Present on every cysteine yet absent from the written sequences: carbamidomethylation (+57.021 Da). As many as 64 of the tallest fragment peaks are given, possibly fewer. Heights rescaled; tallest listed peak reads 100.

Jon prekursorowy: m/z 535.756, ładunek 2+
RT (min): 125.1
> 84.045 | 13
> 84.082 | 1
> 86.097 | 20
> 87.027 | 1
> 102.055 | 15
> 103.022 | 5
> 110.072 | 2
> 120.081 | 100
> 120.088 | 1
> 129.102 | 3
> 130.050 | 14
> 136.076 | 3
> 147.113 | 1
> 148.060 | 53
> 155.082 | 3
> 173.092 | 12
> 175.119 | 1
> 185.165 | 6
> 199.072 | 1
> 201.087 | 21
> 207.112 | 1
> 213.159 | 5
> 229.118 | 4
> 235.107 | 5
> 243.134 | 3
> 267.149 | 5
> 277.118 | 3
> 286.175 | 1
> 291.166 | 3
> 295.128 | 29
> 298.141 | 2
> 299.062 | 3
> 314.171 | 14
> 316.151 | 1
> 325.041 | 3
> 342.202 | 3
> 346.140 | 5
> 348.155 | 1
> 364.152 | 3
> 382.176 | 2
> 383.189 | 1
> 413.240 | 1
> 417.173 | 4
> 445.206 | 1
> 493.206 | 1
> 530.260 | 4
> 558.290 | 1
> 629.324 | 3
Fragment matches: 148.060 = y1 +E, 295.128 = y2 +F, 201.087 = b2 +AE, 314.171 = b3 +L, 413.240 = b4 +V, 130.050 = y1-18, 277.118 = y2-18, 173.092 = a2, 286.175 = a3, 185.165 = int LV-28, 207.112 = int SF-28, 213.159 = int LV, 229.118 = int VE, 235.107 = int SF, 243.134 = int EL, 298.141 = int VES-18, 316.151 = int VES, 342.202 = int ELV, 346.140 = int ESF-18, 364.152 = int ESF, 382.176 = int SFF, 84.045 = immonium E-18, 86.097 = immonium L/I, 102.055 = immonium E, 120.081 = immonium F
Best match: AELVESFFE [0.99]
Mods: none
Formula: C50H71N9O17
Calculated mass: 1069.4968 Da
Cleavages seen: 5 of 8
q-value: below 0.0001
Source protein: Thioredoxin domain-containing protein 17 (NEMVEDRAFT_v1g165587, A7S2D0)
Position in protein: 120-128
Measured neutral mass: 1069.497 Da
Stretches of unproven order: A1-E2, E5-F7

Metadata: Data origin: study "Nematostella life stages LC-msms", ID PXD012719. Sample source (organism): Nematostella vectensis. Protein cleavage by trypsin. Instrument used: Q Exactive. Fragmentation used: HCD.